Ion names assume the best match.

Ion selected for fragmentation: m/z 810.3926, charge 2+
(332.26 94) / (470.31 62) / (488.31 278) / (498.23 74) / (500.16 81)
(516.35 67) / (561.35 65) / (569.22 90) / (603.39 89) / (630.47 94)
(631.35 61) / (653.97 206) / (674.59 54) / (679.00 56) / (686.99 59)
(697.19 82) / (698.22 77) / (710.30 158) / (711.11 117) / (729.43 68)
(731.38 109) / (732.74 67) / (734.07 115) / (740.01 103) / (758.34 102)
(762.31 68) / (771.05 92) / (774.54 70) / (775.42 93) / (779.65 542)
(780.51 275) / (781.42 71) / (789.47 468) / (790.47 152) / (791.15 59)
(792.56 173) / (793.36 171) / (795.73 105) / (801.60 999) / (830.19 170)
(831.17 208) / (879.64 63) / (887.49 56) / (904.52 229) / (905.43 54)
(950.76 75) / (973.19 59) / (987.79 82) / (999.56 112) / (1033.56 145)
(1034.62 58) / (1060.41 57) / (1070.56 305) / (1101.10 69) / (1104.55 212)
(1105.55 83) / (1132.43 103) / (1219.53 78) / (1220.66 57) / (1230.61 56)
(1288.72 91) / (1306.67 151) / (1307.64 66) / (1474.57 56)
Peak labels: 332.26 -> y3 +KGK, 488.31 -> y5 +GV, 603.39 -> y6 +D, 789.47 -> y7 +W, 904.52 -> y8 +D, 1033.56 -> y9 +E, 1104.55 -> y10 +A, 1219.53 -> y11 +D, 1306.67 -> y12 +S, 653.97 -> y12^2, 710.30 -> y13^2 +L, 516.35 -> b5, 1132.43 -> b10, 470.31 -> y5-H2O, 887.49 -> y8-NH3, 498.23 -> b5-H2O, 569.22 -> b6-H2O, 801.60 -> parent-H2O^2, 790.47 -> y7 13C, 905.43 -> y8 13C, 1034.62 -> y9 13C, 1105.55 -> y10 13C, 1220.66 -> y11 13C, 1307.64 -> y12 13C
First choice: EALSDAEDWDGVKGK
Match confidence: 99%
Next best: nothing close
Mods: none
Bond coverage: 10 of 14
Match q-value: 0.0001
Precursor neutral mass: 1618.771 Da

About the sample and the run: Recorded for this sample: organism: Azotobacter chroococcum; strain: NCIMB 8003; material: cells. Protein cleavage by trypsin. Instrument: Orbitrap Fusion (fragmentation by CID). Fragment tolerance: 0.5 m/z.